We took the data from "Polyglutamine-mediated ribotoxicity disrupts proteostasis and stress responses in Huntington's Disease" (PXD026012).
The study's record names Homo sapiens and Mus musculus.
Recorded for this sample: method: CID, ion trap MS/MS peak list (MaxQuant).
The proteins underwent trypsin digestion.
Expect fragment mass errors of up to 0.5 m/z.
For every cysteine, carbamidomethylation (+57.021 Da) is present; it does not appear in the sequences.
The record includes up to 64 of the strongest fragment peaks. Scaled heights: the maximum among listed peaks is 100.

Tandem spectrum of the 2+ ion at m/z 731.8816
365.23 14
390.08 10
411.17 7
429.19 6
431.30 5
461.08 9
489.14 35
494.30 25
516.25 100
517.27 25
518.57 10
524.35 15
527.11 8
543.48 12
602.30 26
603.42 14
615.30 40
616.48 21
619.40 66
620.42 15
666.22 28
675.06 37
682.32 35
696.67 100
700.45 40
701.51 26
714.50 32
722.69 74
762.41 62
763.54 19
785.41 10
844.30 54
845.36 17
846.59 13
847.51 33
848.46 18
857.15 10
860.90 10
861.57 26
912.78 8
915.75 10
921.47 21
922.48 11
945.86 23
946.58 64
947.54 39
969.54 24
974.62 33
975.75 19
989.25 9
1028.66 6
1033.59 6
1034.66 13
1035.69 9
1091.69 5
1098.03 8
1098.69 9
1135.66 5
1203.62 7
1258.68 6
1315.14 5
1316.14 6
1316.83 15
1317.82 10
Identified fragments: [(365.23, "y3"), (494.30, "y4"), (921.47, "y8"), (1034.66, "y9"), (1135.66, "y10"), (675.06, "y12²⁺"), (429.19, "b4"), (785.41, "b7"), (969.54, "b9"), (1098.69, "b10"), (1316.83, "b12"), (411.17, "b4-H2O"), (524.35, "b5-H2O"), (722.69, "p-H2O²⁺"), (922.48, "y8 13C"), (1035.69, "y9 13C"), (1317.82, "b12 13C")]
Putative IDs:
1. (carb)-AVNTLNEALEFAK (75%)
Neutral mass: 1461.749 Da